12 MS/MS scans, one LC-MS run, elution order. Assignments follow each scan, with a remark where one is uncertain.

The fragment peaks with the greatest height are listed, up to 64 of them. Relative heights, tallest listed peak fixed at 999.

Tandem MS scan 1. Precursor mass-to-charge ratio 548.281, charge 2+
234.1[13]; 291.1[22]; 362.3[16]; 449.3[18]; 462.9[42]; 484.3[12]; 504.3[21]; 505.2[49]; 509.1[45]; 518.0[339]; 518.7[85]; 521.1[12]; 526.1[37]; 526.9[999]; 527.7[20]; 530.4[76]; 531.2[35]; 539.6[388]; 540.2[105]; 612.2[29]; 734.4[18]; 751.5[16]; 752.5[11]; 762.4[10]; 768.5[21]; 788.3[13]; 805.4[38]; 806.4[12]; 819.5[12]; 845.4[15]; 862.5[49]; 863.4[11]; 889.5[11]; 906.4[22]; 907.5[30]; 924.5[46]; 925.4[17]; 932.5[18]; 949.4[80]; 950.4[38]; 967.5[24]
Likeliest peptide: (+43.01)-QGVRYSAGSK (prob. 85%); else something else (prob. 15%)
Modified residues: carbamylation on the N-terminus | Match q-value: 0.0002
What each peak is:
291.1 y3
462.9 y9(2+)
539.6 precursor-18(2+)
540.2 precursor-17(2+)
612.2 y6
768.5 y7
805.4 b7
806.4 b7 iso1
862.5 b8
863.4 b8 iso1
906.4 y9-18
907.5 y9-17
924.5 y9
925.4 y9 iso1
949.4 b9
950.4 b9 iso1

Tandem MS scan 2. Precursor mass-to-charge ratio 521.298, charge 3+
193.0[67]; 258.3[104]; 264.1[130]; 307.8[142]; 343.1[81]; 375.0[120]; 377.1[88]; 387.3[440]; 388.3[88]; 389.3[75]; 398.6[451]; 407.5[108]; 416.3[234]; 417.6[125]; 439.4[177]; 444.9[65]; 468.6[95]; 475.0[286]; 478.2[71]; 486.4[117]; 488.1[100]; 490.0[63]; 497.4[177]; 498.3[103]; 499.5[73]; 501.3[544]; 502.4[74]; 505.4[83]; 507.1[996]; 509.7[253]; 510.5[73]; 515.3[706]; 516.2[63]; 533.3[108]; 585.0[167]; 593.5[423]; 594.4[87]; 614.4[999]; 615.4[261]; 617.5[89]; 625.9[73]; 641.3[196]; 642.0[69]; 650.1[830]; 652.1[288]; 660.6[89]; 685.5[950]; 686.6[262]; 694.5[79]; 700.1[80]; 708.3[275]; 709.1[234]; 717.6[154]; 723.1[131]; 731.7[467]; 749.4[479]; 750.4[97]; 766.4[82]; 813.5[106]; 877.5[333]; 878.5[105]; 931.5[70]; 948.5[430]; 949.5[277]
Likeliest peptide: (+43.01)-GYLRSEQAVVRIK (prob. 85%); else something else (prob. 15%)
Modified residues: carbamylation on the N-terminus | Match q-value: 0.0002
What each peak is:
258.3 y4(2+) or b4-18(2+)
264.1 b2
307.8 y5(2+)
377.1 b3
407.5 y7(2+)
416.3 y3
439.4 b7(2+)
475.0 b8(2+)
497.4 y4-18
533.3 b4
593.5 y10(2+)
614.4 y5
615.4 y5 iso1
650.1 y11(2+)
652.1 b11(2+)
685.5 y6
686.6 y6 iso1
708.3 b12(2+)
731.7 y12(2+)
749.4 b6
750.4 b6 iso1
813.5 y7
877.5 b7
878.5 b7 iso1
931.5 b8-17
948.5 b8
949.5 b8 iso1

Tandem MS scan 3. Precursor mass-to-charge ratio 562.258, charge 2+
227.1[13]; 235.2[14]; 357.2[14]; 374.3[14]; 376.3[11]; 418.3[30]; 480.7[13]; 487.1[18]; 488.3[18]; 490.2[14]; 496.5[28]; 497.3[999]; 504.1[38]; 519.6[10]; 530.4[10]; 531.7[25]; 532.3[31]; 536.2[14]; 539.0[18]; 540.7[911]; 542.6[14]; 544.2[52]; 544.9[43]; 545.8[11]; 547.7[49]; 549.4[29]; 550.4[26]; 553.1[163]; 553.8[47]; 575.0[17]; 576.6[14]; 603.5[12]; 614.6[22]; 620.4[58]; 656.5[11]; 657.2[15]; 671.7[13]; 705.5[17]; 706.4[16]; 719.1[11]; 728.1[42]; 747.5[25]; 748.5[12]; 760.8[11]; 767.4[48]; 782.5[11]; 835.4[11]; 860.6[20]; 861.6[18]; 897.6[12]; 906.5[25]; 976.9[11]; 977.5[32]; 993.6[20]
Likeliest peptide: (+43.01)-SPEFAMEAAK (prob. 90%)
Modified residues: carbamylation on the N-terminus | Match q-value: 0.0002
What each peak is:
418.3 y4
497.3 y9(2+)
532.3 y5-17
549.4 y5
553.1 precursor-18(2+)
620.4 y6
767.4 y7
906.5 b8
977.5 b9
993.6 y9

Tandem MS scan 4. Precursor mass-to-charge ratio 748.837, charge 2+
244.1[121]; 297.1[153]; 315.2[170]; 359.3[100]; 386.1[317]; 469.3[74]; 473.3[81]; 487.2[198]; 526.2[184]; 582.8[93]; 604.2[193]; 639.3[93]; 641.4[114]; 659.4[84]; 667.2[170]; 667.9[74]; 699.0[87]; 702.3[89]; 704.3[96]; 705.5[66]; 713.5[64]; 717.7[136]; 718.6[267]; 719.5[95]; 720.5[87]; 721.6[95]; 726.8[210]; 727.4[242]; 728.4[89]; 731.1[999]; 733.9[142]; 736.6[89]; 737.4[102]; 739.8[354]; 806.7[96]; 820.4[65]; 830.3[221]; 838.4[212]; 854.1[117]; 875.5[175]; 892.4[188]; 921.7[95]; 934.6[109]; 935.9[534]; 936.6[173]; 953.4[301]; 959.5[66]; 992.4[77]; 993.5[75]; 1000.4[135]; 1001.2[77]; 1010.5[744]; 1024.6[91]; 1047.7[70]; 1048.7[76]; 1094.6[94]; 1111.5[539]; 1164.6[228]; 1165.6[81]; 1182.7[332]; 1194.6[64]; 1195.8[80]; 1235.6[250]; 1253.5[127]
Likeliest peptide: (+43.01)-GTIATGDSFMNDPK (prob. 80%); else something else (prob. 20%)
What each peak is:
244.1 y2
297.1 b3-18
315.2 b3
359.3 y3
386.1 b4
469.3 b5-18
473.3 y4
487.2 b5
526.2 b6-18
604.2 y5
641.4 b7-18
659.4 b7
699.0 y13(2+)
739.8 precursor-18(2+)
820.4 y7-18
838.4 y7
875.5 b9-18
953.4 y8
992.4 y9-18
1010.5 y9
1024.6 b10
1111.5 y10
1182.7 y11
1235.6 b12-18
1253.5 b12

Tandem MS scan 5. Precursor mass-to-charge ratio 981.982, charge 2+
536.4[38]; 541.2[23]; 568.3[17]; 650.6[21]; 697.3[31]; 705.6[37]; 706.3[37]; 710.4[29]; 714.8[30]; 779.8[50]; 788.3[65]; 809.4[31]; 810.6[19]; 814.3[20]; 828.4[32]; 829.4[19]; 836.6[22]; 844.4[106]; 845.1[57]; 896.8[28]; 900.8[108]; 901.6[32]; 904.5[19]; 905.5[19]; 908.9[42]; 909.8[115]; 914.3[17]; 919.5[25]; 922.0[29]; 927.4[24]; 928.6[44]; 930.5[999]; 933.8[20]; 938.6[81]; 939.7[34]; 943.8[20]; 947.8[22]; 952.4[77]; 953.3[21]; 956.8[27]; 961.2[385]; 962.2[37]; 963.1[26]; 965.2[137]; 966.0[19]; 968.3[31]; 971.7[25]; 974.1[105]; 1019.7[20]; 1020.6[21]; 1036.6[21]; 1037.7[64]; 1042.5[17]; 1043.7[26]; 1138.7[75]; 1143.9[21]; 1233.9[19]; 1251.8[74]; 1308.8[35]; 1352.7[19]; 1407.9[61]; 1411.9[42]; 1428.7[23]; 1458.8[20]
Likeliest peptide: not identified

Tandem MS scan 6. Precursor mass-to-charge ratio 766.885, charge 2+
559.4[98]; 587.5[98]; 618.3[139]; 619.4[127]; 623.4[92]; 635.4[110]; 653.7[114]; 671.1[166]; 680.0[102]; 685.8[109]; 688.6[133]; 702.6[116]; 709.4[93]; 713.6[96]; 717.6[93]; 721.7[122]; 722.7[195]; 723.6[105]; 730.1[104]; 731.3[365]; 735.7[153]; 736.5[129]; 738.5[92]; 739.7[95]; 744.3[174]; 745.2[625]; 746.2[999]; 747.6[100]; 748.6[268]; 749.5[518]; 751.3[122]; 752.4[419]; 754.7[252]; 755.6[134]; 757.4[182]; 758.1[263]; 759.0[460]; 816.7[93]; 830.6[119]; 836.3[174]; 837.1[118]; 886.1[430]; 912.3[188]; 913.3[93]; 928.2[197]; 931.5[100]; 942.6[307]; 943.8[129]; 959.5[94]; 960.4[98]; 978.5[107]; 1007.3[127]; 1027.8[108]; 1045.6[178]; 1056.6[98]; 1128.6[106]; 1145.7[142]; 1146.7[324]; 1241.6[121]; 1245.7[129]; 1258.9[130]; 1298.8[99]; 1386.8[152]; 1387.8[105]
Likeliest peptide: (+43.01)-MIVTNDQELEGLK (prob. 35%); else something else (prob. 65%)
What each peak is:
559.4 y5
623.4 y11(2+)
680.0 y12(2+)
688.6 y6
758.1 precursor-18(2+)
816.7 y7
931.5 y8
1045.6 y9
1146.7 y10
1245.7 y11
1386.8 b12
1387.8 b12 iso1

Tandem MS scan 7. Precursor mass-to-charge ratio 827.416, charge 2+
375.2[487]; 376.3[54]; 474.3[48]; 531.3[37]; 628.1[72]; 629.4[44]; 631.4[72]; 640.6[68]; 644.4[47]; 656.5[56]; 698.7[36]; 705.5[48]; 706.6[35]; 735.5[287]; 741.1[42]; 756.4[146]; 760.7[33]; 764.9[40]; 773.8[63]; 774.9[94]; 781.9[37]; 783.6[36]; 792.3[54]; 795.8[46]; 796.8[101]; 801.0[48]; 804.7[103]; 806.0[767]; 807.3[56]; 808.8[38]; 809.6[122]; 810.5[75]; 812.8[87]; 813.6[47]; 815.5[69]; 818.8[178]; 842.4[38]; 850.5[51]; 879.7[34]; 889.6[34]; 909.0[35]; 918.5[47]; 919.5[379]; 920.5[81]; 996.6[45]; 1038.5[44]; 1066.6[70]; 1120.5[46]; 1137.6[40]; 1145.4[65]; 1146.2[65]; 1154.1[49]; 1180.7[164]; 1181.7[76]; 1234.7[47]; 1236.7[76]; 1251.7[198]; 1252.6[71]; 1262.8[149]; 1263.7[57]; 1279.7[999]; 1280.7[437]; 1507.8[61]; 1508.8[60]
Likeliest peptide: (+43.01)-VVFC(+57.02)RVDFNVPMK (prob. 85%); else something else (prob. 15%)
Modified residues: carbamylation on the N-terminus and carbamidomethylation on C4 | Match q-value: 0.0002
What each peak is:
375.2 y3
376.3 y3 iso1
474.3 y4
531.3 b4-18
705.5 b5
735.5 y6
756.4 y12(2+)
804.7 b6
818.8 precursor-18(2+)
850.5 y7
919.5 b7
920.5 b7 iso1
1066.6 b8
1180.7 b9
1181.7 b9 iso1
1251.7 a10
1262.8 b10-17
1263.7 b10-17 iso1
1279.7 b10
1280.7 b10 iso1
1507.8 b12
1508.8 b12 iso1

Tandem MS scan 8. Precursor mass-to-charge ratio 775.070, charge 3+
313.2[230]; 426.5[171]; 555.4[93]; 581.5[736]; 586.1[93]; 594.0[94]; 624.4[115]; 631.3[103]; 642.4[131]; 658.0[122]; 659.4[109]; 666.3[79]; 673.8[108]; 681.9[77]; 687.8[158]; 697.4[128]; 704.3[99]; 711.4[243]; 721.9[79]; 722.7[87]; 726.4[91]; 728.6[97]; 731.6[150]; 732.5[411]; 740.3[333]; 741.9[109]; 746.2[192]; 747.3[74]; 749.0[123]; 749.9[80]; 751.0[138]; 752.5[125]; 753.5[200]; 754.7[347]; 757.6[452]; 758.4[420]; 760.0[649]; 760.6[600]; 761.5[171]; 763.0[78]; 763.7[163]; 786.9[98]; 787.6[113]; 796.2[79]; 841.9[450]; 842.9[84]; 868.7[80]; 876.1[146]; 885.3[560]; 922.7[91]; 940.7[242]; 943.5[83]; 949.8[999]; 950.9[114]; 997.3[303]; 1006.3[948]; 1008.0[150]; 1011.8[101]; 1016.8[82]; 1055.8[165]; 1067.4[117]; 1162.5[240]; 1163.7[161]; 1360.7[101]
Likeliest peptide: (+43.01)-GIVIESYGSGGVPFEGRDILSK (prob. 85%); else something else (prob. 15%)
Modified residues: carbamylation on the N-terminus | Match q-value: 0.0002
What each peak is:
313.2 b3
426.5 b4
555.4 b5
581.5 y10(2+) or b12(2+)
624.4 b6-18
631.3 y11(2+)
642.4 b6
659.4 y12(2+)
687.8 y13(2+)
704.3 y20(3+) or b14(2+)
731.6 y6 or y14(2+)
741.9 y21(3+)
751.0 y15-18(2+)
760.0 y15(2+)
885.3 y17(2+)
949.8 y18(2+)
1006.3 y19(2+) or b10
1055.8 y20(2+)
1162.5 b12
1163.7 b12 iso1

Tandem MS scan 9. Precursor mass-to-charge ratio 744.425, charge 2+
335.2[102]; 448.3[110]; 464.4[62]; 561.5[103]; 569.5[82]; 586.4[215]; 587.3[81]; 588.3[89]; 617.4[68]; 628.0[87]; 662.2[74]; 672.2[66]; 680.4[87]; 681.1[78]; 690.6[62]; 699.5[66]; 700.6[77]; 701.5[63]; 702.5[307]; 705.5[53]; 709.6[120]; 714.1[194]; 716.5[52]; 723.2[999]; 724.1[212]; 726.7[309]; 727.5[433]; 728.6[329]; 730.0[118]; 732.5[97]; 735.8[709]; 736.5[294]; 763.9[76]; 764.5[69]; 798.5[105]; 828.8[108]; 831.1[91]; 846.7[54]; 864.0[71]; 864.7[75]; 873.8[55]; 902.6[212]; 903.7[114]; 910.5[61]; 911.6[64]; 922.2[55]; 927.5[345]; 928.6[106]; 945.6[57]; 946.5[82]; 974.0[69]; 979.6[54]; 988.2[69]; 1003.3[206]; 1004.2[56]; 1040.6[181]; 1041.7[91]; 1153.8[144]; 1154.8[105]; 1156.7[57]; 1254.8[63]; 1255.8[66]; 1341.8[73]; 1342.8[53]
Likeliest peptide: (+43.01)-LRTGDIVEILTSK (prob. 65%); else something else (prob. 35%)
What each peak is:
335.2 y3
448.3 y4
561.5 y5
586.4 b5
587.3 b5 iso1
588.3 y11(2+)
628.0 b11(2+)
699.5 b6
735.8 precursor-18(2+)
798.5 b7
902.6 y8
903.7 y8 iso1
910.5 b8-17
927.5 b8
928.6 b8 iso1
1040.6 b9
1041.7 b9 iso1
1153.8 b10
1154.8 b10 iso1
1254.8 b11
1341.8 b12
1342.8 b12 iso1

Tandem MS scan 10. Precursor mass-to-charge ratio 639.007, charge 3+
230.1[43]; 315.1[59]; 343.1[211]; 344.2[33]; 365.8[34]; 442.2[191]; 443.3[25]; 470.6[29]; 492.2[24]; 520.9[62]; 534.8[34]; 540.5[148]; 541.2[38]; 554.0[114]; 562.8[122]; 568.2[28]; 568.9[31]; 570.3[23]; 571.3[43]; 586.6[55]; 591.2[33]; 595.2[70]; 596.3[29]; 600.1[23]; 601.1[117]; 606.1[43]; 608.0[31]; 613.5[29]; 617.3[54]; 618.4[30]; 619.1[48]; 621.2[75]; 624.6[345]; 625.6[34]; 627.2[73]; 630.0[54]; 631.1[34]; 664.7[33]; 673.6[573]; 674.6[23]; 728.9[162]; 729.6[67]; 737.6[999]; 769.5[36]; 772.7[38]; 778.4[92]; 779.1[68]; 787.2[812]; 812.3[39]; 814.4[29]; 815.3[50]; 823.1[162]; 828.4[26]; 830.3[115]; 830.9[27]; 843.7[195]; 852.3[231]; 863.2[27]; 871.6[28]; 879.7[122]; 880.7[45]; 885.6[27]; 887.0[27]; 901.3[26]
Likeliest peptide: (+43.01)-GELVQGFTTPGQFLHLK (prob. 85%); else something else (prob. 15%)
Modified residues: carbamylation on the N-terminus | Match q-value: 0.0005
What each peak is:
230.1 b2
315.1 a3
343.1 b3
442.2 b4
443.3 b4 iso1
520.9 y9(2+)
570.3 b5
571.3 y10(2+)
627.2 b6
673.6 y12(2+)
728.9 y13-17(2+) or y13-18(2+)
737.6 y13(2+)
778.4 y14-17(2+) or y14-18(2+)
787.2 y14(2+)
843.7 y15(2+)

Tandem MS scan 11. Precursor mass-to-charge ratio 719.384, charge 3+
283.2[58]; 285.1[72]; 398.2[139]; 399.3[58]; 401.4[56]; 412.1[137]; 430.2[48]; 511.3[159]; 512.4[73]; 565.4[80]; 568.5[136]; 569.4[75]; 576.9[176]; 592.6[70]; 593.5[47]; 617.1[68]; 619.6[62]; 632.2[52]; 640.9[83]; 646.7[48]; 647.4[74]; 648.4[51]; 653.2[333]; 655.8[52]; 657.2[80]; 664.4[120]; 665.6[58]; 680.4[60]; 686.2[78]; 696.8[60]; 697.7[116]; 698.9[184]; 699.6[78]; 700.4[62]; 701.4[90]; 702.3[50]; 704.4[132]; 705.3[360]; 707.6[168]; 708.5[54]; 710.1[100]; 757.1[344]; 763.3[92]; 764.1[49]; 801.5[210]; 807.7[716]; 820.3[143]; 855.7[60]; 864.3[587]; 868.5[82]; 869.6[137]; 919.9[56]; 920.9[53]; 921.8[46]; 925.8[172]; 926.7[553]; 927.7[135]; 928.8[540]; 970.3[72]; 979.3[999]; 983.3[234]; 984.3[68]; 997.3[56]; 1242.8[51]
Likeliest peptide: (+43.01)-GVTELTAEERLLHAIFGEK (prob. 70%); else something else (prob. 30%)
What each peak is:
283.2 b3-18
401.4 y7(2+)
412.1 b4-18
430.2 b4
565.4 b10(2+)
592.6 y10(2+)
653.2 y17(3+)
664.4 y6
665.6 y6 iso1
757.1 y13(2+)
801.5 y7
807.7 y14(2+)
864.3 y15(2+)
928.8 y16(2+)
979.3 y17(2+)

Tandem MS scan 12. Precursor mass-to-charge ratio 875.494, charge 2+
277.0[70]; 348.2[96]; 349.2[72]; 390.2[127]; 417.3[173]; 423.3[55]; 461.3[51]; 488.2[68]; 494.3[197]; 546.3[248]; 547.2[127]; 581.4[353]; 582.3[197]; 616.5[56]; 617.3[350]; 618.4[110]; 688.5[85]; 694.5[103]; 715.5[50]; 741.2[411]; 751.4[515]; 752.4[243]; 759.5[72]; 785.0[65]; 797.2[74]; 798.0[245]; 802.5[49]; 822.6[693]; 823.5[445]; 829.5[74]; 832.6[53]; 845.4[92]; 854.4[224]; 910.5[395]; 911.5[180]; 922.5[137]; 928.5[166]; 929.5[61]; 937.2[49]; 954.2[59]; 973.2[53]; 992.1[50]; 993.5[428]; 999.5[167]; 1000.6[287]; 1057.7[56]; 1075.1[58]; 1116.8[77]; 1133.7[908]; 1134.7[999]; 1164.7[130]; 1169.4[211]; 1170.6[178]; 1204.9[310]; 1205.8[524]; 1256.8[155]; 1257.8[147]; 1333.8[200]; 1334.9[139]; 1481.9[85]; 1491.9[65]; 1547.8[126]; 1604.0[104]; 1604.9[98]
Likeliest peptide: (+43.01)-LLFEAPTIAGISAYLK (prob. 85%); else something else (prob. 15%)
Modified residues: carbamylation on the N-terminus | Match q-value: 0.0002
What each peak is:
417.3 b3
423.3 y3
494.3 y4
546.3 b4
581.4 y5
617.3 b5
618.4 b5 iso1
694.5 y6
741.2 y14(2+)
751.4 y7
752.4 y7 iso1
822.6 y8
823.5 y8 iso1
910.5 b8-18
911.5 b8-18 iso1
928.5 b8
929.5 b8 iso1
999.5 b9
1116.8 y11-17
1133.7 y11
1204.9 y12
1256.8 b12
1257.8 b12 iso1
1333.8 y13
1334.9 y13 iso1
1604.0 b15
1604.9 b15 iso1

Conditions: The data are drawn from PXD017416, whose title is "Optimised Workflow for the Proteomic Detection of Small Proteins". Species of origin: Bacillus subtilis subsp. subtilis str. 168. Conditions of this sample: strain: 168 trp+; material: cells; extract: Lys-C digest; method: LTQ Orbitrap Elite, CID. Fragment ions were generated by CID. Fragment masses are of low resolution, good to about 0.5 m/z.